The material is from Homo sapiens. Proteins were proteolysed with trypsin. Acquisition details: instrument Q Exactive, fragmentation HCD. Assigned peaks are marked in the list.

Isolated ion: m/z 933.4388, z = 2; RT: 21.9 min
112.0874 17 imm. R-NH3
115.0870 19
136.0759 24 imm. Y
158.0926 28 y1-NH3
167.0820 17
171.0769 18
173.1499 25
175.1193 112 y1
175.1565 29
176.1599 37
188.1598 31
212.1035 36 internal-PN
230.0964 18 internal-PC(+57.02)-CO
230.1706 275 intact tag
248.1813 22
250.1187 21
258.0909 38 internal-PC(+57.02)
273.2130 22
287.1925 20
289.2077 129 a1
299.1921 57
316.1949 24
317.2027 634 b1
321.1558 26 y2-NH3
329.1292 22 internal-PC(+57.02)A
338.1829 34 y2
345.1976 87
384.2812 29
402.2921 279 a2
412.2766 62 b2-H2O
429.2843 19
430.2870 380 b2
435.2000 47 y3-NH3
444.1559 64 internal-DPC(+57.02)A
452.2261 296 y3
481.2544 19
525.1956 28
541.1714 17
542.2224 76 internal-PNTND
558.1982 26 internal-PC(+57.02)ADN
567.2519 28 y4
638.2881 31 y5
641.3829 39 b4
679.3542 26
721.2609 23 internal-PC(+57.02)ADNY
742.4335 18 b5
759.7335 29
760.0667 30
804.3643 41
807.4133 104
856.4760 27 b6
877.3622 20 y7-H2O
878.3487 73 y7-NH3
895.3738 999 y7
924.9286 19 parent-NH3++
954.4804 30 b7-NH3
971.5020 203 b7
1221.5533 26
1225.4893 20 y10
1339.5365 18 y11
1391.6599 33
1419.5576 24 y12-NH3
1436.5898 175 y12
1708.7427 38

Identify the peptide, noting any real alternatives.
(+229.16)-SIPNTNDPC(+57.02)ADNYR
Chance of being right: 99%

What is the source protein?
Mast cell carboxypeptidase A (CPA3, P15088), residues 260 to 273.

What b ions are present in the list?
b1, b2, b4, b5, b6 and b7.

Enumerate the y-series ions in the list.
y1, y2, y3, y4, y5, y7, y10, y11 and y12.

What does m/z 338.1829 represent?
m/z 338.1829 corresponds to y2, i.e. the last 2 residues (YR), charge 1+.